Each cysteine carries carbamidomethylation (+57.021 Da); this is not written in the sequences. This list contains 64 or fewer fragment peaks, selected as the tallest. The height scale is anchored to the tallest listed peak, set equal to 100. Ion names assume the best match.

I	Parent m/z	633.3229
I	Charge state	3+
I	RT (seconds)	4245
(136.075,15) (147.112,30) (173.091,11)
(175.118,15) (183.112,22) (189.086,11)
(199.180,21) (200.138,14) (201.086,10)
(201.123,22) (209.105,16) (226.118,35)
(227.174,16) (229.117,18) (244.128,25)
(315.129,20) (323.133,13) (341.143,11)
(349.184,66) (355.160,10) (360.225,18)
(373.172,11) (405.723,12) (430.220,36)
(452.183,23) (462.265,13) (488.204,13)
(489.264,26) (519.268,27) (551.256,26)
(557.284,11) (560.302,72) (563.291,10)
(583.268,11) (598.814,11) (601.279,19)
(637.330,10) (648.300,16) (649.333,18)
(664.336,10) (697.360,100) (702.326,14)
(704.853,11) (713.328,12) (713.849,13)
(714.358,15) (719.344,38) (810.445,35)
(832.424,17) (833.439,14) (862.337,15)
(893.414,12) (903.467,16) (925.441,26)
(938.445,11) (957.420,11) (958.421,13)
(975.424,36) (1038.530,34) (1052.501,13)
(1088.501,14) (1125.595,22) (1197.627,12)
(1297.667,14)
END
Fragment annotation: y1 (147.112); int(TA) (173.091); int(LL-28) (199.180); int(AE) (201.086); a2 (201.123); int(LL) (227.174); b2 (229.117); int(DK) (244.128); int(AEN) (315.129); y6(2+) (349.184); int(DKE-18) (355.160); y3 (360.225); int(DKE) (373.172); y7(2+) (405.723); int(HAEN) (452.183); y8(2+) (462.265); y4 (489.264); y15(3+) (557.284); y5 (560.302); y10(2+) (563.291); b5-18 (583.268); y11(2+) (598.814); b5 (601.279); y12(2+) (649.333); y6 (697.360); b6 (702.326); y13-18(2+) (704.853); y13(2+) (713.849); y7 (810.445); b9-18 (957.420); b9-18+i (958.421); b9 (975.424); b10 (1088.501); y10 (1125.595); y12 (1297.667)
Ranked matches:
1. IDDKETASDLLHAENVK (0.99)
PTMs: none | Precursor mass error: +2.1 ppm | Intensity explained: 60% | Cleavages seen: 12 of 16 | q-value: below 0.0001 | Protein match: RDX (MEDL_36806, A0A8S3T3C9) | Protein positions: 562-578 | Protein's organism: Mytilus edulis | Observed mass: 1896.947 Da | Residues the ladder does not order: I1-D2, D3-K4, S8-D9, N15-V16

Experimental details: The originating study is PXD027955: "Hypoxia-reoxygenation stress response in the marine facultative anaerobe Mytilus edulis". Taxon: Mytilus edulis. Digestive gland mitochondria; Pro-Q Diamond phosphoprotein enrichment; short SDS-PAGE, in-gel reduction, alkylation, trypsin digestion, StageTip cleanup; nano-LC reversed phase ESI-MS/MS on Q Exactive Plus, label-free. Conditions of this sample: material: digestive gland mitochondria; extract: phosphoprotein enrichment; treatment: normoxic control. The proteins were cleaved with trypsin.